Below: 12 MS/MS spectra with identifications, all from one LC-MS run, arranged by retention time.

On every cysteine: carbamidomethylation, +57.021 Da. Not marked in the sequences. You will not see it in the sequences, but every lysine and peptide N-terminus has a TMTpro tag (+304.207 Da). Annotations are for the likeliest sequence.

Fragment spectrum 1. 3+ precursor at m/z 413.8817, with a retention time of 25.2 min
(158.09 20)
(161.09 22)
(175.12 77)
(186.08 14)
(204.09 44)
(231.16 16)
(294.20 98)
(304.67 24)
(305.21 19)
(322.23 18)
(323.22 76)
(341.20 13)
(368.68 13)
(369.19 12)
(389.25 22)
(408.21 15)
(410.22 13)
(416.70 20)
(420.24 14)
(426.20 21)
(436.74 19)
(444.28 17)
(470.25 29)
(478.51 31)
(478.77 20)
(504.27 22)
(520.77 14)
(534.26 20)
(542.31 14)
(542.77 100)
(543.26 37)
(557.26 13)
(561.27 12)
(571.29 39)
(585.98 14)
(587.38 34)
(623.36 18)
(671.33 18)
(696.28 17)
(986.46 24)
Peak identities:
175.12: y1
389.25: y3
504.27: y4
426.20: b4^2
158.09: y1-NH3
305.21: cleaved tag
231.16: b1^2
408.21: p-NH3^3
368.68: b3^2
Proposed peptides:
* RCDDLTR: 95%
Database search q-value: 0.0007

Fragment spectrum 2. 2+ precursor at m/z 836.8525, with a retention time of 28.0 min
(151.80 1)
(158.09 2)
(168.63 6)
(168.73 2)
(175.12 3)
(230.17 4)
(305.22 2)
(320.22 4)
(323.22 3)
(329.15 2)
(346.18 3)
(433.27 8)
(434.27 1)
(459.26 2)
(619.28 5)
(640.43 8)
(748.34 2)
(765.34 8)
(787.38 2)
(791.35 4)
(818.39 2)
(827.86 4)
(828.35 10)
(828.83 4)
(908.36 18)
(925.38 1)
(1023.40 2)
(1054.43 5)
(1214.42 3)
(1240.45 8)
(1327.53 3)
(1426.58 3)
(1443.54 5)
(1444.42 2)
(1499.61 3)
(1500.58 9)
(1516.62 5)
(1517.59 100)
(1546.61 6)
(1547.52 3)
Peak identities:
908.36: y8
828.35: p-NH3^2
765.34: b4
1240.45: y11
433.27: b1
1054.43: b6
827.86: p-H2O^2
175.12: y1
1327.53: b8
346.18: y4
1023.40: y9
329.15: y4-NH3
158.09: y1-NH3
748.34: y7
459.26: y5
925.38: b5
Proposed peptides:
* QGCDCECLGGGR: 99%
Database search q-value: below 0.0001

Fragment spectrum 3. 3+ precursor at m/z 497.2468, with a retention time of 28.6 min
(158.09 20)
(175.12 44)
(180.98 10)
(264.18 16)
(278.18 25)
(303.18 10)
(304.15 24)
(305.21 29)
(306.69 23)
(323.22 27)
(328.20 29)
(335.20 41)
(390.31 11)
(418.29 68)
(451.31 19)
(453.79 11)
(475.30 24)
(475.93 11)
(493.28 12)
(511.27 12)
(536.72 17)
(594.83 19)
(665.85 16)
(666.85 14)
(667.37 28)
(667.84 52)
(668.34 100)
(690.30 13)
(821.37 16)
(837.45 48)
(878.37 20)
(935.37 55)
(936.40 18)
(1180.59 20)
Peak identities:
418.29: b1
935.37: y8
175.12: y1
335.20: b4^2
305.21: cleaved tag
278.18: b2^2
306.69: b3^2
158.09: y1-NH3
878.37: y7
536.72: y9^2
690.30: y5
Proposed peptides:
* LHGGMEQEER: 99%
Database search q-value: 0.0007

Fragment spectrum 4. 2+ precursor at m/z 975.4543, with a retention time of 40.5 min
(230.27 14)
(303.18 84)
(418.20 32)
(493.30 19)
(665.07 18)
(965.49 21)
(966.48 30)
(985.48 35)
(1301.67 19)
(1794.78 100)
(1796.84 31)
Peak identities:
303.18: y3
985.48: y9
418.20: y4
493.30: b2
Proposed peptides:
* TSPEMDIQNPDDGAR: 90%
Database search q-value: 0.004

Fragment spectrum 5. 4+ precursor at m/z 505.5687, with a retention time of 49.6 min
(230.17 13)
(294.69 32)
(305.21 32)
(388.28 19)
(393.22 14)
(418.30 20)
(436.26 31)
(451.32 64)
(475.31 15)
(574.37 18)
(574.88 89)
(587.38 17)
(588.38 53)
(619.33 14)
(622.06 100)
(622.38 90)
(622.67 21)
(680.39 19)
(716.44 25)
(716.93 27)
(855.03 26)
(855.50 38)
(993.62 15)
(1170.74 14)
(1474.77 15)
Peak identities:
574.88: b6^2
451.32: y1
588.38: y2
305.21: cleaved tag
294.69: y2^2
436.26: y4^2
716.44: b8^2
418.30: b1
587.38: internal-GKP
Proposed peptides:
* IIGAGKPWHK: 90%
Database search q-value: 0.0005

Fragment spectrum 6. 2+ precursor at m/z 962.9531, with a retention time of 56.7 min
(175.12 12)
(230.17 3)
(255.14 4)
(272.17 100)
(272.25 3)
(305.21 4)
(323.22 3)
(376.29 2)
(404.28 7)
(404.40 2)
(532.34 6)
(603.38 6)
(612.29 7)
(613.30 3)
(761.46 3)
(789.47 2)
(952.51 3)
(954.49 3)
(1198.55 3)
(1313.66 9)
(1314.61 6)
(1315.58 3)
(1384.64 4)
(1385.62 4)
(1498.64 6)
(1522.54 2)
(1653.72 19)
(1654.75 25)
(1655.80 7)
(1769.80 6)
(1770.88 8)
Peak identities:
272.17: y2
1653.72: b12
175.12: y1
404.28: b1
603.38: b3
532.34: b2
1384.64: b9
255.14: y2-NH3
305.21: cleaved tag
952.51: b5
376.29: a1
Proposed peptides:
* VQAWYMDDAPGDPR: 99%
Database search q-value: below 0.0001

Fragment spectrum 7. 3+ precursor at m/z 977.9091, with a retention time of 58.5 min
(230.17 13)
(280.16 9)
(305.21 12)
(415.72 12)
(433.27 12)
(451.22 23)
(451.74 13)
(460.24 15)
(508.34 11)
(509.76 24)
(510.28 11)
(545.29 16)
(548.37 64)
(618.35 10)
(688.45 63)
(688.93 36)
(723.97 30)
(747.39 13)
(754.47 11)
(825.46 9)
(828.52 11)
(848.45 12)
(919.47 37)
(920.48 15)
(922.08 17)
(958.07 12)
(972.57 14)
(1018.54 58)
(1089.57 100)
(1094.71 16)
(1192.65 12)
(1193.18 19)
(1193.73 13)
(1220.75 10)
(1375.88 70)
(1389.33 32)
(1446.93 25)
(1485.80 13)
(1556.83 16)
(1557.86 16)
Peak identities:
1089.57: b8
1375.88: y7
548.37: y2
688.45: y7^2
1018.54: b7
919.47: b6
723.97: y8^2
1446.93: y8
922.08: y12^2
1556.83: b13
1094.71: y4
747.39: b4
1485.80: b12
433.27: b1
848.45: b5
305.21: cleaved tag
828.52: internal-PALNK
618.35: b3
Proposed peptides:
* QGQETAVAPSLVAPALNKPK: 99%
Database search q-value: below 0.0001

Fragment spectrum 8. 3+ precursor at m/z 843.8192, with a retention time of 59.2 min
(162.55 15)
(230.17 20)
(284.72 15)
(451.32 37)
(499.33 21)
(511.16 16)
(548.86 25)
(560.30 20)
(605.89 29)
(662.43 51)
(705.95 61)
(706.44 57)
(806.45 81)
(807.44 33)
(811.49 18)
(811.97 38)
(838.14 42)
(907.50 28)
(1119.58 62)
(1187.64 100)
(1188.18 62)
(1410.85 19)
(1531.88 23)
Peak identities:
806.45: y4
1119.58: y7
705.95: b8^2
662.43: b7^2
838.14: p-NH3^3
451.32: y1
605.89: b6^2
907.50: y5
548.86: b4^2
499.33: b3^2
560.30: y7^2
Proposed peptides:
* KIFVGGLSPDTPEEK: 90%
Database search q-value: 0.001

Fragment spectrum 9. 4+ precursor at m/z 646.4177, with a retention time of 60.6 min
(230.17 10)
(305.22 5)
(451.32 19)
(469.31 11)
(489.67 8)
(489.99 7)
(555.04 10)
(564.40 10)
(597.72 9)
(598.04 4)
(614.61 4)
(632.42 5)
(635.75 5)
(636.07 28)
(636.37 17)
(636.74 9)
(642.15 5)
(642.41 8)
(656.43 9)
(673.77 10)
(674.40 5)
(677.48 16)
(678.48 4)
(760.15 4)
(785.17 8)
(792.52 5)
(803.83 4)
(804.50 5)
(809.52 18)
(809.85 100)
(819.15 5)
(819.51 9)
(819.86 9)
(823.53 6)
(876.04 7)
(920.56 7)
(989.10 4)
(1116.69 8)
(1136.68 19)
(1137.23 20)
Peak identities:
636.07: b9^3
451.32: y1
677.48: y3
469.31: b3^2
564.40: y2
555.04: b7^3
673.77: b10^3
597.72: b8^3
642.41: p-NH3^4+i
1116.69: y7
489.67: b5^3
920.56: y5
823.53: y9^2
792.52: y4
642.15: p-NH3^4
Proposed peptides:
* SKLPKPVQDLIK: 99%
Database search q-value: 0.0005

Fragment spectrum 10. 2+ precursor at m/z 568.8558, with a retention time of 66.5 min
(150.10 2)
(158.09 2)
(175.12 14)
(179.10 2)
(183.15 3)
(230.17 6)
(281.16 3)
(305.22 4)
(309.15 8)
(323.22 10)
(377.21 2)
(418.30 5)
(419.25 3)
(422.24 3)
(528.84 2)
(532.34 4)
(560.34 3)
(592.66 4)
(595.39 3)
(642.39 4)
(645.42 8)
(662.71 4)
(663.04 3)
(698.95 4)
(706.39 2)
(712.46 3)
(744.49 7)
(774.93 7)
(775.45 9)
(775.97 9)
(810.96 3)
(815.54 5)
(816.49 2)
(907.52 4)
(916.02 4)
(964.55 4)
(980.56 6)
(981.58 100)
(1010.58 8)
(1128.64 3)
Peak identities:
175.12: y1
645.42: b3
744.49: b4
815.54: b5
532.34: b2
560.34: p-NH3^2
419.25: b1
158.09: y1-NH3
Proposed peptides:
* NLLVAFR: 98%
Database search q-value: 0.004

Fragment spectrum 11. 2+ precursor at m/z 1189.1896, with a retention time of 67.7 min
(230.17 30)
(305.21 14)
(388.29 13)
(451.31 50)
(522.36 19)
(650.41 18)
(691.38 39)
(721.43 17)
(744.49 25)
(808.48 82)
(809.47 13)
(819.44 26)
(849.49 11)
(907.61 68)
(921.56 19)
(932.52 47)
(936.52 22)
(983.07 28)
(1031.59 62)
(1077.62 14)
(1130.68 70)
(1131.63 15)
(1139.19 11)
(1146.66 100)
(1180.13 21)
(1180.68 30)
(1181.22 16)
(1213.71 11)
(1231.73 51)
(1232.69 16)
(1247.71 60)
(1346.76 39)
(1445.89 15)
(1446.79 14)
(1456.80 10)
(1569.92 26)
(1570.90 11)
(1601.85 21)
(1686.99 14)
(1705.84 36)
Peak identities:
1146.66: y8
1130.68: b8
1031.59: b7
1247.71: y9
1231.73: b9
451.31: y1
932.52: b6
691.38: b4
1346.76: y10
1180.68: p-NH3^2
819.44: b5
936.52: y6
522.36: y2
650.41: y3
1686.99: y13
305.21: cleaved tag
849.49: y5
1213.71: b9-H2O
Proposed peptides:
* TGIDQLVVTPISQAQAK: 99%
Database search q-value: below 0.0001

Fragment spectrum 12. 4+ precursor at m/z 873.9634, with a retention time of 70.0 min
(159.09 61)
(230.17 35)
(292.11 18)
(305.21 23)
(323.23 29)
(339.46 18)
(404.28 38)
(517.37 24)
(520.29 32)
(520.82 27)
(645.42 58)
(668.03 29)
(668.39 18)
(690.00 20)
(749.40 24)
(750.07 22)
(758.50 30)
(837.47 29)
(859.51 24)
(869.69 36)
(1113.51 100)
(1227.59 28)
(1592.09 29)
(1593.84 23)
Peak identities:
159.09: imm. W
645.42: b3
404.28: b1
520.29: y6^2
758.50: b4
668.03: y12^3
837.47: y9^2
517.37: b2
749.40: y14^3
305.21: cleaved tag
Proposed peptides:
* VLQLTSWDEDAWASKDTEAMKR: 90%
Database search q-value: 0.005

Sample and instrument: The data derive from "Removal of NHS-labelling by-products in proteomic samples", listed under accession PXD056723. The study's record names Homo sapiens and Bos taurus. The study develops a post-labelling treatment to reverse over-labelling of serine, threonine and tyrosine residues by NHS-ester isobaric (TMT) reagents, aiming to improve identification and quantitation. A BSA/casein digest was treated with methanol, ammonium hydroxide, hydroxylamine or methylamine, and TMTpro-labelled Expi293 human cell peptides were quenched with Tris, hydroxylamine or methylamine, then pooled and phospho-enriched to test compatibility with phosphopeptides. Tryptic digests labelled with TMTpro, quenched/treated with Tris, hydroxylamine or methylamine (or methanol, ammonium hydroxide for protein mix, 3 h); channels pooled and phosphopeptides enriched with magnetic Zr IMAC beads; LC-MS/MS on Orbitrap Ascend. The sample: strain: Expi293; material: cell line tryptic peptides; treatment: Tris quench. The proteins were cleaved with trypsin. The measurements used Orbitrap Ascend as the mass spectrometer and HCD for fragmentation.